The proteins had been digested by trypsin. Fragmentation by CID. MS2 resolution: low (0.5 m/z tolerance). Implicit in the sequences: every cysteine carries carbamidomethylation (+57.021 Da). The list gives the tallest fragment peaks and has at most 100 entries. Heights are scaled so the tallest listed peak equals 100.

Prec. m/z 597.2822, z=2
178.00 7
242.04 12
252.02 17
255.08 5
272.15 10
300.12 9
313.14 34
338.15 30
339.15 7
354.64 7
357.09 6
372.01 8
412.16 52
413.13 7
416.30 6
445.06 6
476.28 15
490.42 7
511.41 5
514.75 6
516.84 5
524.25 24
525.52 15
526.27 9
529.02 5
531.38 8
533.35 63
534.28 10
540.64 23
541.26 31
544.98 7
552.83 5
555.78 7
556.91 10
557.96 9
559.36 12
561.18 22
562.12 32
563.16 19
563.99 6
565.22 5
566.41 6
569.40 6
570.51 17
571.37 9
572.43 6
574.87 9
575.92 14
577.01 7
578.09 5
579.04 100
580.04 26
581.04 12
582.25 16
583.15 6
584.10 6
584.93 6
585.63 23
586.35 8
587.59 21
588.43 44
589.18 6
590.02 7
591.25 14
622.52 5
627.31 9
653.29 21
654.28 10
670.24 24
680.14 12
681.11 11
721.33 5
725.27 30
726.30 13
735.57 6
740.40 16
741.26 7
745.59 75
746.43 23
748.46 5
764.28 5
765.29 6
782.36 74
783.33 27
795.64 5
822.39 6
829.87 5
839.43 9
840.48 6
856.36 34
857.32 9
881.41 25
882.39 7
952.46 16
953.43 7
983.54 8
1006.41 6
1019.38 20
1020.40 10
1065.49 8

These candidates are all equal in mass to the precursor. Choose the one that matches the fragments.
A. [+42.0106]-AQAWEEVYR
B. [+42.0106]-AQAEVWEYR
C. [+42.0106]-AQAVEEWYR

The answer is C. Number of matched b and y ions: 10 for A, 11 for B and 15 for C.

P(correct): 99%
Peak labels:
* 242.04 = b2
* 313.14 = b3
* 338.15 = y2
* 412.16 = b4
* 413.13 = b4 iso1
* 524.25 = y3
* 541.26 = b5
* 588.43 = precursor-H2O^2
* 653.29 = y4
* 654.28 = y4 iso1
* 670.24 = b6
* 764.28 = y5-H2O
* 765.29 = y5-NH3
* 782.36 = y5
* 783.33 = y5 iso1
* 839.43 = b7-NH3
* 856.36 = b7
* 857.32 = b7 iso1
* 881.41 = y6
* 882.39 = y6 iso1
* 952.46 = y7
* 953.43 = y7 iso1
* 1019.38 = b8
* 1020.40 = b8 iso1